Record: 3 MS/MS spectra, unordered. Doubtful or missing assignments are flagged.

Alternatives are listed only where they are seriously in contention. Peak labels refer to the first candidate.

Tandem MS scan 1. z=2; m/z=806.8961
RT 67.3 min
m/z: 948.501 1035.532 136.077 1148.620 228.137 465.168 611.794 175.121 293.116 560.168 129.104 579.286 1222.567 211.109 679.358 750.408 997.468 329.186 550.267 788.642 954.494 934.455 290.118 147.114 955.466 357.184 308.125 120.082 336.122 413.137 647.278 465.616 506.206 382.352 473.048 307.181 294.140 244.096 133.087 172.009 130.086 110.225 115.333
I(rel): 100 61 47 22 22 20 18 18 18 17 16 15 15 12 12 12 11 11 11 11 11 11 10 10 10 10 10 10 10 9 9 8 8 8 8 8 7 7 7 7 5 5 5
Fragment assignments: 948.501 (y9), 1035.532 (y10), 136.077 (Y immonium), 1148.620 (y11), 175.121 (y1), 293.116 (internal YE), 679.358 (y6), 120.082 (F immonium), 647.278 (b6-NH3)
Hits:
1. NGYELSPTAAANFTR at M+1	moderate

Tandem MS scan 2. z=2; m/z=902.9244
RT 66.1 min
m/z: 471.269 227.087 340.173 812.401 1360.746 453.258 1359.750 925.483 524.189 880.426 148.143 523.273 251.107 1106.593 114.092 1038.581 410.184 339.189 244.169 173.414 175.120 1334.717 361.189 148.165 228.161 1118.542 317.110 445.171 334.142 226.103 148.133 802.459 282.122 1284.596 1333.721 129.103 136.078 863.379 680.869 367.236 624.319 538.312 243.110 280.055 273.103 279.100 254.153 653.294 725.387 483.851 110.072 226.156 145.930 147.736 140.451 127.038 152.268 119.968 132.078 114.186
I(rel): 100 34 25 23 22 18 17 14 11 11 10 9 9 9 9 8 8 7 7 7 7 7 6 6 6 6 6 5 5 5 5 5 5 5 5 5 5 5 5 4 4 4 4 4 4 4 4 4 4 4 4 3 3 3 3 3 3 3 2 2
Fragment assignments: 812.401 (y7), 925.483 (y8), 523.273 (y4), 251.107 (a2), 1038.581 (y9), 175.120 (y1), 136.078 (Y immonium), 624.319 (y5), 279.100 (b2)
Hits:
1. DYEETELISTTANYR	moderate

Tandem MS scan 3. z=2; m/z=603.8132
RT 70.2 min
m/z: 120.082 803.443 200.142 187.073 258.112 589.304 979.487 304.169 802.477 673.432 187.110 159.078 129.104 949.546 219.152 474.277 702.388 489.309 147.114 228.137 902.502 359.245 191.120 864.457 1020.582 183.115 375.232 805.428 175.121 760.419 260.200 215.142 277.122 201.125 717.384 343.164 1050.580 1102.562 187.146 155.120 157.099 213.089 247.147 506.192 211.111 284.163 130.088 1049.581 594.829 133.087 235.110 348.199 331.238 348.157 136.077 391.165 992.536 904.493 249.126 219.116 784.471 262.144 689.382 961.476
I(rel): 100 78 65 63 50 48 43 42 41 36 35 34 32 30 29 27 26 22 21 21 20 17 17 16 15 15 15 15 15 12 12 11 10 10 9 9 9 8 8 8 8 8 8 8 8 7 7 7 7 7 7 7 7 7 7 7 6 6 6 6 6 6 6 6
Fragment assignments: 120.082 (F immonium), 200.142 (a2), 979.487 (y8), 129.104 (y1-H2O), 147.114 (y1), 228.137 (b2), 864.457 (y7), 375.232 (y3), 717.384 (y6), 343.164 (b3), 506.192 (internal DFQD), 211.111 (b2-NH3), 130.088 (y1-NH3), 391.165 (internal DFQ), 262.144 (y2), 961.476 (y8-H2O)
Hits:
1. NLDFQDVLDK	high
Mods: none | Calculated monoisotopic mass: 1205.5928 Da | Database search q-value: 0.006 | Protein: RNA-splicing ligase RtcB homolog (RTCB, Q9Y3I0)
Looks chimeric with: DAAFEALGTALK/2 at m/z 603.83, with 187.073 (b2), 258.112 (b3), 260.200 (y2), 331.238 (y3), 489.309 (y5), 673.432 (y7), 802.477 (y8), 949.546 (y9), 1020.582 (y10)

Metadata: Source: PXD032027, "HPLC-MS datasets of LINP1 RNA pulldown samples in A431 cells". The specimen is from Homo sapiens. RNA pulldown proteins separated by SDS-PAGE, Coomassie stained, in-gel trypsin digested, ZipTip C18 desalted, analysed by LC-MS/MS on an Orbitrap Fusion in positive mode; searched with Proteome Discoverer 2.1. Conditions of this sample: strain: A431; extract: RNA pulldown, in-gel tryptic digest. For digestion, trypsin was used. MS instrument: Orbitrap Fusion | fragmentation: HCD.